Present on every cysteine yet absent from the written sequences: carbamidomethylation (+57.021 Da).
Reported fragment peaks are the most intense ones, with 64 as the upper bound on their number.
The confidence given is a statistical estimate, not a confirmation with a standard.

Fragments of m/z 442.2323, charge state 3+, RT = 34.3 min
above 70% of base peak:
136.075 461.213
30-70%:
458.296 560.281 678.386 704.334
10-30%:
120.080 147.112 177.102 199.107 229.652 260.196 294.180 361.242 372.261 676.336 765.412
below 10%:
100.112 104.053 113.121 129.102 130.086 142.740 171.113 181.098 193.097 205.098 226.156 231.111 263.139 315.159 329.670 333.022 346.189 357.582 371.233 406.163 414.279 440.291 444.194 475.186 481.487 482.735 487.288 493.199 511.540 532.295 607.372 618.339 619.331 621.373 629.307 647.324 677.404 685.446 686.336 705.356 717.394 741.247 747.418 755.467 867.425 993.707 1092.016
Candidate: [Acetyl]-RFDVSGYPTLK (prob. 50%); alternatively [Acetyl]-RFDVSGYPTIK (prob. 50%)
The sequence fits with Ile and with Leu.
Peak identities (first sequence): 147.11 y1 +K; 260.20 y2 +L; 361.24 y3 +T; 458.30 y4 +P; 229.65 y4++; 678.39 y6 +GY; 765.41 y7 +S; 346.19 b2 +[Acetyl]-RF; 461.21 b3 +D; 231.11 b3++; 560.28 b4 +V; 704.33 b6 +SG; 482.74 b8++ +YP; 129.10 y1-H2O; 130.09 y1-NH3; 440.29 y4-H2O; 444.19 b3-NH3; 629.31 b5-H2O; 315.16 b5-H2O++; 676.34 a6; 171.11 PT-CO internal; 181.10 PT-H2O internal; 199.11 PT internal; 120.08 immonium F; 136.08 immonium Y

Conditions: Species sampled: Homo sapiens. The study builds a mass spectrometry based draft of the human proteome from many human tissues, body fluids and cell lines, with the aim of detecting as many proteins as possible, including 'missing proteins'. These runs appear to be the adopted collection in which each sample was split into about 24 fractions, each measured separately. Digestion of the proteins employed trypsin. Ion dissociation was performed by HCD.